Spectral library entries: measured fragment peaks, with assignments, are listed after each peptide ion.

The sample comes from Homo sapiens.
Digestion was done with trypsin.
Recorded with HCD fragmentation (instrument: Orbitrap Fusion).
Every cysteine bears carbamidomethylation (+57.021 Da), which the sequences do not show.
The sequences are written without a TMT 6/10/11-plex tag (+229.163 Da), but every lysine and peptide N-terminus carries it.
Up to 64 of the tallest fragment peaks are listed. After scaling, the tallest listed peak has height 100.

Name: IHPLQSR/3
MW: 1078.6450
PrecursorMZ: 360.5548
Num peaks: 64
101.071 3 Imm-Q
110.071 80 Imm-H
112.087 4 Imm-R-NH3
115.087 3
116.071 5
158.092 12 y1-NH3
173.149 3
173.460 6
175.119 27 y1
175.156 2
176.159 5
183.149 34 internal-PL-CO
188.160 3
198.087 2 internal-QS-H2O
211.144 8 internal-PL
215.114 2
216.098 2 internal-QS
225.123 2
226.663 27
229.166 3
229.186 2
230.170 93 tag ion
240.660 6 b2++
242.150 7 internal-LQ
245.124 9 y2-NH3
247.196 6
248.180 10
262.151 14 y2
263.192 4
288.203 2
289.207 3
300.676 8 y5++
313.151 2
314.256 2
315.259 62 a1
329.216 2
331.730 4
339.202 5 internal-PLQ
342.249 4
342.271 4
343.254 100 b1
355.172 9
356.155 5
369.206 2 y6++
372.198 10 y3-H2O
373.182 11 y3-NH3
376.275 8
390.209 60 y3
393.249 7
417.794 2
418.311 2
436.324 3
447.313 2
452.318 21 a2
468.256 2
479.310 2
480.313 57 b2
485.284 3 y4-H2O
486.266 5 y4-NH3
503.293 88 y4
513.278 3
582.335 3 y5-H2O
583.320 4 y5-NH3
600.346 40 y5
Assignment confidence: confident

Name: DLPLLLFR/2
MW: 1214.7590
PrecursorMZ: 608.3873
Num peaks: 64
104.052 4
110.071 6
112.086 4 Imm-R-NH3
120.081 25 Imm-F
136.075 6
158.093 10 y1-NH3
173.461 24
175.119 68 y1
176.159 4
190.097 8
230.170 39 tag ion
233.165 4 internal-LF-CO
248.180 9
261.159 6 internal-LF
266.692 4
273.212 8
278.170 8
301.206 4
305.161 22 y2-NH3
322.187 8 y2
324.227 5 internal-LPL
331.219 4
343.254 4
345.197 55 b1
376.275 19
391.254 5
418.246 9 y3-NH3
430.286 16 a2
433.298 6
435.271 7 y3
437.312 5 internal-LPLL
447.314 5
458.281 39 b2
473.328 7
489.359 5
490.318 7
543.333 5
548.357 5 y4
555.333 6 b3
567.354 4
569.423 5
599.384 6 precursor-H2O++
605.349 7
615.869 4
640.422 5 a4
668.419 65 b4
693.317 4
729.925 5
753.509 9 a5
758.493 53 y6
759.423 4
780.497 4
781.503 78 b5
866.587 3 a6
871.578 70 y7
893.584 4
894.587 42 b6
914.599 5
986.604 16
1014.670 5
1041.651 12 b7
1057.643 38
1058.643 100
1061.653 45
Assignment confidence: confident

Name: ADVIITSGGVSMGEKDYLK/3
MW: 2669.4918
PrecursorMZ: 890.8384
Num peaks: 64
136.076 22 Imm-Y
173.456 50
230.170 59 tag ion
248.181 14
301.207 14 b1
376.275 54 y1
416.234 66 b2
489.361 10 y2
505.318 27
515.302 46 b3
562.858 17 y5++
600.392 9 a4
618.359 8
628.387 50 b4
639.823 8
652.423 39 y3
655.889 16 y7++
668.383 30
697.335 22
721.412 12 y8++
741.470 40 b5
764.924 21 y9++
767.453 14 y4
777.353 40
781.443 15
796.448 13
817.493 25
842.522 15 b6
842.971 8 y11++
854.387 15
871.482 17 y12++
876.497 12
884.834 22 precursor-H2O+++
888.898 9
897.486 15
897.903 13
914.996 13 y13++
915.497 17 y13++ isotope
939.427 20
948.430 10
965.522 41 y14++
984.525 24
1010.044 30 b16++
1022.065 32 y15++
1042.461 40
1043.592 11 b9
1078.608 26 y16++
1110.496 9
1112.575 9
1113.587 9
1123.994 17
1128.141 31 y17++
1142.667 12 b10
1148.621 15
1183.616 10
1185.656 14 y18++
1221.172 13
1248.175 15
1256.694 37
1257.192 100
1310.763 14 y7
1393.680 12
1528.865 12
1529.838 9
Assignment confidence: confident

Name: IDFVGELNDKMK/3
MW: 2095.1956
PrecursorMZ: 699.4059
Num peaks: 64
101.071 6
110.071 12
120.081 14 Imm-F
136.075 9
159.091 6
173.458 52
230.170 52 tag ion
248.180 15
315.259 8 a1
343.254 11 b1
376.275 42 y1
432.791 27 y3++
444.303 10
458.281 25 b2
463.308 11
473.329 48
478.256 9
487.764 7
507.317 8 y2
543.334 11
559.329 18
576.394 9
603.866 10 y6++
605.348 11 b3
608.379 7
616.355 11
633.378 7
693.737 7 precursor-NH3+++
694.071 11 precursor-NH3+++ isotope
696.900 9 y8++
701.920 8
744.408 16
746.428 10 y9++
748.457 9
768.446 7
773.427 8
798.395 10
798.896 13
819.968 16 y10++
820.470 20 y10++ isotope
824.433 10
844.951 6
845.456 10
848.439 6
854.938 14
855.437 18
869.977 6
872.471 7 b6-H2O
877.483 13 y11++
880.993 7
890.482 8 b6
891.472 6
891.955 8
934.019 10
955.506 9
962.018 8
962.532 14
969.545 10
970.043 43
971.546 100
973.511 7
1232.639 14 b9
1787.966 9
1928.567 7
Assignment confidence: confident

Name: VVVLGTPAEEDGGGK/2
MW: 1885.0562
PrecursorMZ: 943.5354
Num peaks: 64
104.837 7
104.893 7
110.071 7
136.075 6
138.055 17
149.506 5
149.524 5
149.530 10
149.537 18
149.543 17
149.550 44
149.557 16
149.563 13
149.570 10
149.576 6
149.588 5
168.065 7
173.455 20
173.464 8
175.119 6
176.160 7
186.076 8
188.160 5
204.086 13
230.170 80 tag ion
248.180 46
301.244 22 a1
329.238 45 b1
367.230 7
376.275 22 y1
400.312 6 a2
428.306 60 b2
433.298 7 y2
490.319 7 y3
497.298 5
499.381 8 a3
527.375 69 b3
547.340 63 y4
640.460 48 b4
662.367 15 y5
697.480 30 b5
726.431 10
754.501 5
770.535 13 a6
791.412 11 y6
798.528 46 b6
914.984 6
920.454 8 y7
921.521 10
934.536 21 precursor-H2O++
935.034 27 precursor-H2O++ isotope
1087.548 6
1088.542 100 y9
1145.559 5
1152.017 5
1189.590 11 y10
1246.611 71 y11
1339.727 20 b11
1359.693 40 y12
1458.764 27 y13
1557.827 28 y14
1656.903 7
1727.941 20
1728.946 34
Assignment confidence: confident

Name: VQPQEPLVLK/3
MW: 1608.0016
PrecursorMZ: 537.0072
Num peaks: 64
102.055 8 Imm-E
104.053 5
115.086 12
120.081 23
159.092 8
167.055 5
173.457 21
183.149 23 internal-PL-CO
185.165 5
211.144 22 internal-PL
226.118 24 internal-QP
230.170 26 tag ion
248.181 6
255.167 5
286.192 13
299.061 31
310.212 10 internal-PLV
329.238 14 b1
338.134 8
341.707 8
344.213 6
355.161 14 internal-PQE
376.275 93 y1
399.786 12 y5++
406.229 14
415.036 8
416.037 8
434.731 5
442.729 14
447.312 33
457.297 100 b2
472.271 21
473.327 5
487.308 6
489.359 96 y2
496.267 5
504.334 12
508.248 11
534.346 6
562.344 26
571.338 16
588.428 62 y3
609.355 5
611.295 5
622.330 5
633.411 8
642.377 21
647.823 10
654.413 7 a4
661.819 6
677.377 7
682.409 31 b4
701.512 21 y4
709.408 29
726.472 5
727.471 9
773.416 8
774.431 7
783.457 14 a5
798.565 47 y5
811.451 80 b5
887.461 12
927.611 5 y6
1021.588 15 b7
Assignment confidence: confident